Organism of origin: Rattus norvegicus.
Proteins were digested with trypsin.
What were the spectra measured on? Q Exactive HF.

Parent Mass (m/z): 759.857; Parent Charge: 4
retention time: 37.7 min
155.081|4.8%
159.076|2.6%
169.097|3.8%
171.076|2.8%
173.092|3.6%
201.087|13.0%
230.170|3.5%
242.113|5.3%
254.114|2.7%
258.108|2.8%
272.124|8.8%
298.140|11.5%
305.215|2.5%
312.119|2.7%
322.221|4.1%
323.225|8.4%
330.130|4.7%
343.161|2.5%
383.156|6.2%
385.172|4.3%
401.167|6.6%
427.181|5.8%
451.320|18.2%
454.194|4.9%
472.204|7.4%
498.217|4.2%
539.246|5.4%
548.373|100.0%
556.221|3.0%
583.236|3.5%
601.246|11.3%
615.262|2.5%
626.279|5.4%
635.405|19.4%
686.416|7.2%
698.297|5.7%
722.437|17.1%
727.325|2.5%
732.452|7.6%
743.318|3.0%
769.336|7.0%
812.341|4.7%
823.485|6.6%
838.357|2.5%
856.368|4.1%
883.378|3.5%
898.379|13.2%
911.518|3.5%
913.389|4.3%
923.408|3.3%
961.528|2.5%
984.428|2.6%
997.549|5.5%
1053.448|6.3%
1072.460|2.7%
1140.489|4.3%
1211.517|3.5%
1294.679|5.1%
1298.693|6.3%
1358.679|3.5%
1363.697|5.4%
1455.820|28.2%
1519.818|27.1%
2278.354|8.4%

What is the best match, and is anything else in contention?
EAAEAEPAEPGSPSAETEGASASSTSSPK(tmtpro) - near certain, 99%

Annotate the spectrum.
internal-PG: 155.081
internal-SA: 159.076
internal-PA: 169.097
a2: 173.092
b2: 201.087
internal-PGS: 242.113
b3-H2O: 254.114
internal-EGA: 258.108
b3: 272.124
internal-AEP: 298.140
cleaved tag: 305.215
internal-EAE-H2O: 312.119
internal-EAE: 330.130
internal-AAEA: 343.161
b4-H2O: 383.156
internal-PSAE: 385.172
b4: 401.167
internal-EAEP: 427.181
y1: 451.320
b5-H2O: 454.194
b5: 472.204
internal-PAEPGS: 539.246
y2: 548.373
b6-H2O: 583.236
b6: 601.246
internal-PSAETE: 615.262
y3: 635.405
b7: 698.297
y4: 722.437
b8: 769.336
y5: 823.485
b9: 898.379
y7: 997.549

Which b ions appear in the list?
b2, b3, b4, b5, b6, b7, b8 and b9.

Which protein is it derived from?
Myristoylated alanine-rich C-kinase substrate (Marcks, P30009), residues 102 to 130.